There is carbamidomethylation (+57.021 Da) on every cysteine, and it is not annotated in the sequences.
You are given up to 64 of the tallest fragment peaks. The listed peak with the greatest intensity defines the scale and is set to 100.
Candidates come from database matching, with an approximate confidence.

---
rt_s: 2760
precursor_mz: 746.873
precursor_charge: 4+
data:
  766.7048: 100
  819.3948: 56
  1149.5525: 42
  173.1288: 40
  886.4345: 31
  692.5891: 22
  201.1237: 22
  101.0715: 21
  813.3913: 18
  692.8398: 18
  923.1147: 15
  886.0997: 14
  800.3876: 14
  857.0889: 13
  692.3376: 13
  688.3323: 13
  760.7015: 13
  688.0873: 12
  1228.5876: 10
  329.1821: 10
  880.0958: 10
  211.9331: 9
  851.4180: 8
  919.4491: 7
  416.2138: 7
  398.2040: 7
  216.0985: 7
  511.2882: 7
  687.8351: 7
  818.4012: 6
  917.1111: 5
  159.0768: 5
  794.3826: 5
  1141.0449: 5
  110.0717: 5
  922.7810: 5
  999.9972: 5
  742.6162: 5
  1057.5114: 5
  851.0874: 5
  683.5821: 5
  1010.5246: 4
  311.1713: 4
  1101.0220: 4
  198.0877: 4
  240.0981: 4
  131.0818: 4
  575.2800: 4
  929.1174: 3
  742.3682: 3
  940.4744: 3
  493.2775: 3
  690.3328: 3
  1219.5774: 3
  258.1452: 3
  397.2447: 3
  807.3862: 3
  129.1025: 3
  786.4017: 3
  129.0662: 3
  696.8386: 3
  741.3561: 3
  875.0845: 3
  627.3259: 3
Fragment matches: 766.7048: y20^3 | 819.3948: y22^3 | 1149.5525: y20^2 | 173.1288: a2 | 886.4345: y24^3 13C | 201.1237: b2 | 101.0715: imm Q | 886.0997: y24^3 | 800.3876: y21^3 | 857.0889: y23^3 | 1228.5876: y22^2 | 329.1821: b3 | 919.4491: y8 | 416.2138: b4 | 398.2040: b4-H2O | 216.0985: int. QS | 511.2882: b5-H2O | 818.4012: y7 | 159.0768: int. GT | 1141.0449: y20-NH3^2 | 110.0717: imm H | 999.9972: y17^2 | 742.6162: precursor-NH3^4 | 1057.5114: y18^2 | 311.1713: b3-H2O | 1101.0220: y19^2 | 198.0877: int. QS-H2O | 131.0818: y2^2 | 742.3682: precursor-H2O^4 | 940.4744: y16-H2O^2 | 1219.5774: y22-H2O^2 | 258.1452: int. SLG | 129.1025: y1-H2O | 696.8386: y25^4 | 875.0845: b24^3
Peptide: SLQSLGTPSDTQELRDSLHTAQQETNK
Assignment confidence: almost certain
Other possibilities: none close
Mods: none; Molecular formula: C122H202N38O49; Matched intensity: 69%; Bonds covered: 13 of 26; Source protein: t-SNARE domain-containing protein 1 (TSNARE1, Q96NA8); Species: Homo sapiens; Observed mass: 2983.463 Da; Stretches of unproven order: S1-L2, T11-H19, A21-E24, N26-K27

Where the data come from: Taxon: Homo sapiens. The sample: strain: U2OS; material: cells; method: Q Exactive HF; fraction: F4. The enzyme used for digestion was trypsin. Ions fragmented via HCD.